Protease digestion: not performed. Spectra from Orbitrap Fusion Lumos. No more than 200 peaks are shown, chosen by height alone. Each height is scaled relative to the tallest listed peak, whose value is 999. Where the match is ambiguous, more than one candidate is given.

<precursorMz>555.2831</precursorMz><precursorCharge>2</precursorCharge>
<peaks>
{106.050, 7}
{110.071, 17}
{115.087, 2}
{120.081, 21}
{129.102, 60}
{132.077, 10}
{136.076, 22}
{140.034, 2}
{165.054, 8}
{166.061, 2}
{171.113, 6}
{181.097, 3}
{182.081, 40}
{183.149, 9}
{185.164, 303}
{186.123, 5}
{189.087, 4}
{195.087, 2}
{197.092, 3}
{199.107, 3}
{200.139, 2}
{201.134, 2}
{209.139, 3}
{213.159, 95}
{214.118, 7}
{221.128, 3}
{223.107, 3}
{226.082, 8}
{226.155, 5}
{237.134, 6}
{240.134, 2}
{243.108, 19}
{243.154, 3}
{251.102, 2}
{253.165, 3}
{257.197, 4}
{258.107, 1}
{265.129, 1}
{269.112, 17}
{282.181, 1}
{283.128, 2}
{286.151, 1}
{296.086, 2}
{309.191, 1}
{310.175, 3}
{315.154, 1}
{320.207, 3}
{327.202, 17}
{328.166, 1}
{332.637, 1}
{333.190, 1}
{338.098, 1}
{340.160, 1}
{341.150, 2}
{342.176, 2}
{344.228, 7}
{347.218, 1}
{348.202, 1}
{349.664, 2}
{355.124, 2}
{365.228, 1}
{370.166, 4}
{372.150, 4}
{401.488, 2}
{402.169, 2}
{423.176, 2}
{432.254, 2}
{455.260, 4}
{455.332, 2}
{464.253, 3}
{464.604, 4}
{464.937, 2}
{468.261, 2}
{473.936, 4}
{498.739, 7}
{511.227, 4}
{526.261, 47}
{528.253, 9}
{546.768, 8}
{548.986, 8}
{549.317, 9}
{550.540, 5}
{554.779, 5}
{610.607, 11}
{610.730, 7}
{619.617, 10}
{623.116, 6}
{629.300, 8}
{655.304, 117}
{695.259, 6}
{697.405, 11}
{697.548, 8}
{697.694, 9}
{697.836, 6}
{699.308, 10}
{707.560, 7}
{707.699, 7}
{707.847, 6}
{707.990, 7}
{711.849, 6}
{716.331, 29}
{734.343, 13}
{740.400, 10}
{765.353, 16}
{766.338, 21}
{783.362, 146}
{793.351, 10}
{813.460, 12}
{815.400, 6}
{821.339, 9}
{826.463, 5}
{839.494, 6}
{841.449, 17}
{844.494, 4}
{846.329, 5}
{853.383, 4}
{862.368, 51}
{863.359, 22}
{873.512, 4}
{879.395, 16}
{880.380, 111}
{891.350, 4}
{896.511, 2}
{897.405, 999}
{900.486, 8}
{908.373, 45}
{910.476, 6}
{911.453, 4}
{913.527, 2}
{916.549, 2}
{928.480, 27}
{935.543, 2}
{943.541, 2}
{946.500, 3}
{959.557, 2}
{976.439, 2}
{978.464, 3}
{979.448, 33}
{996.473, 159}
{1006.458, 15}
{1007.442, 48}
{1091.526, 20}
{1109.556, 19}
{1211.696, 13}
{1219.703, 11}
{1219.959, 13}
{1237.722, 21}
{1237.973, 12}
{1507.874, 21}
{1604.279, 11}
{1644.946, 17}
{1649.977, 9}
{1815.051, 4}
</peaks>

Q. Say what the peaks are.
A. 136.076 is imm(Y) | 182.081 is y1 | 185.164 is a2 | 186.123 is internal-VN-28 | 189.087 is internal-TS | 213.159 is b2 | 214.118 is internal-VN | 243.108 is internal-NQ | 251.102 is y2-18 | 258.107 is internal-QE | 269.112 is y2 | 286.151 is internal-ER | 309.191 is b3-18 | 310.175 is b3-17 | 327.202 is b3 | 342.176 is internal-VNQ | 372.150 is internal-NQE | 455.260 is b4 | 498.739 is y8^2 | 526.261 is y4 | 528.253 is internal-NQER | 546.768 is precursor-17^2 | 655.304 is y5 | 740.400 is b6 | 765.353 is y6-18 | 766.338 is y6-17 | 783.362 is y6 | 813.460 is a7 | 841.449 is b7 | 879.395 is y7-18 | 880.380 is y7-17 | 897.405 is y7 | 900.486 is a8 | 910.476 is b8-18 | 911.453 is b8-17 | 928.480 is b8 | 978.464 is y8-18 | 979.448 is y8-17 | 996.473 is y8 | 1109.556 is precursor

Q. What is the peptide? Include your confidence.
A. LVNQERTSY
How sure: 0.99